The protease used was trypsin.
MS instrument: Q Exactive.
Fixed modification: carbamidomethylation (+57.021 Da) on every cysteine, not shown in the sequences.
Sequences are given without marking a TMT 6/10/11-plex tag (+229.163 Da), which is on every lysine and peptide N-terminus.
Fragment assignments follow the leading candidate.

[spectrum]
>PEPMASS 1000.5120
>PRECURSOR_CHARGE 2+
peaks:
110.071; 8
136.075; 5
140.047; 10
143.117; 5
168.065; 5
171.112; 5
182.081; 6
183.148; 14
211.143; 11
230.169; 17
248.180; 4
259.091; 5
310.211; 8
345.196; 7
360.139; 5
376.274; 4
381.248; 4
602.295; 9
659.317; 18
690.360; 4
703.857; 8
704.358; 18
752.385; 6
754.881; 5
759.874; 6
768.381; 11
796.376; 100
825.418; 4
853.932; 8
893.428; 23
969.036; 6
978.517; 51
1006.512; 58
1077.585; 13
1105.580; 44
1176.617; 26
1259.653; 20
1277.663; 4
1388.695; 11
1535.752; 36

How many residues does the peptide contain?
Its length is 16 residues.

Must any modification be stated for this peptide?
No.

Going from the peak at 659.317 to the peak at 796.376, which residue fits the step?
gap=137.059; residue=histidine (H); residue mass=137.059

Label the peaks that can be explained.
110.071 is immonium H, 136.075 is immonium Y, 143.117 is int. VA-28, 171.112 is int. VA, 182.081 is y1, 183.148 is int. PI-28, 211.143 is int. PI, 230.169 is cleaved tag, 259.091 is int. EE, 310.211 is int. PIV, 345.196 is b1, 360.139 is int. TEE, 381.248 is int. PIVA, 602.295 is b3, 659.317 is b4, 703.857 is b11(2+), 768.381 is b12(2+), 796.376 is b5, 893.428 is b6, 978.517 is a7, 1006.512 is b7, 1077.585 is a8, 1105.580 is b8, 1176.617 is b9, 1259.653 is b10-18, 1277.663 is b10, 1388.695 is b11-18, 1535.752 is b12

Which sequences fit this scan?
DQEGHPIVATEEIGLY
Confidence in the match: 99%
Next best: n/a

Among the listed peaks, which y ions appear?
y1.